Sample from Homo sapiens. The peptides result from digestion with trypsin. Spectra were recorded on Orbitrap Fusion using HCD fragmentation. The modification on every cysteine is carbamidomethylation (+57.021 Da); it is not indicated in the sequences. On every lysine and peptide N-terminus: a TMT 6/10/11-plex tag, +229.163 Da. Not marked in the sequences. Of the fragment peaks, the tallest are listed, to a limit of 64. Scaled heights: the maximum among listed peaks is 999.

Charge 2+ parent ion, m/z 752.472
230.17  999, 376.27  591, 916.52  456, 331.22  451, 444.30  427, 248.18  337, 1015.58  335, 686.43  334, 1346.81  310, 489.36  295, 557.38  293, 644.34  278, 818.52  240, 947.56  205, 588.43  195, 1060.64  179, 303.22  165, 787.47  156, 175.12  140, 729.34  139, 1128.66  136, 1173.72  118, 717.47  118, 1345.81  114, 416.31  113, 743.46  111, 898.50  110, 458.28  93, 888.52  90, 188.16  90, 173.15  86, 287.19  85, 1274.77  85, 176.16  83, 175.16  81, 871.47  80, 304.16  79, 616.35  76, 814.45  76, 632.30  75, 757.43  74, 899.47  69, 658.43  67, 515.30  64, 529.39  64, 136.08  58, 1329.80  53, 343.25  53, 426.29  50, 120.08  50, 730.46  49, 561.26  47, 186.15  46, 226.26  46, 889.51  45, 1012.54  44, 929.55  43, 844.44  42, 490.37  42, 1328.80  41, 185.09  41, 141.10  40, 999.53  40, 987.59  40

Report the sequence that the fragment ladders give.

Precursor m/z 752.472 at 2+ works out to 1502.929 Da neutral mass.

Reading from the C-terminal end, the y series starts at water plus a proton (19.018):
y1 376.27: +357.25 = K(+229.16)
y2 489.36: +113.09 = L/I
y3 588.43: +99.07 = V
y4 717.47: +129.04 = E
y5 818.52: +101.05 = T
y6 947.56: +129.04 = E
y7 1060.64: +113.08 = L/I
y8 1173.72: +113.08 = L/I
MH+ exceeds the last y ion by 330.22, corresponding to T with the terminal +229.16

The b series is read from the N-terminus and starts from a proton (1.007):
b1 331.22: +330.21 = T with the terminal +229.16
b2 444.30: +113.08 = L/I
b3 557.38: +113.08 = L/I
b4 686.43: +129.05 = E
b5 787.47: +101.04 = T
b6 916.52: +129.05 = E
b7 1015.58: +99.06 = V
b8 1128.66: +113.08 = L/I
Final b -> MH+ less water: 357.27 = K(+229.16)

Peptide matched to the spectrum: TLLETEVIK, computed mass 1502.933 Da. Note that the steps do not separate L from I.

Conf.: 0.99
Peak identities:
whole tag	230.17
a1	303.22
b1	331.22
y1	376.27
a2	416.31
b2-H2O	426.29
b2	444.30
y2	489.36
a3	529.39
b3	557.38
y3	588.43
a4	658.43
b4	686.43
y4	717.47
precursor-H2O++	743.46
b5	787.47
y5	818.52
a6	888.52
b6-H2O	898.50
b6	916.52
y6-H2O	929.55
y6	947.56
a7	987.59
b7	1015.58
y7	1060.64
b8	1128.66
y8	1173.72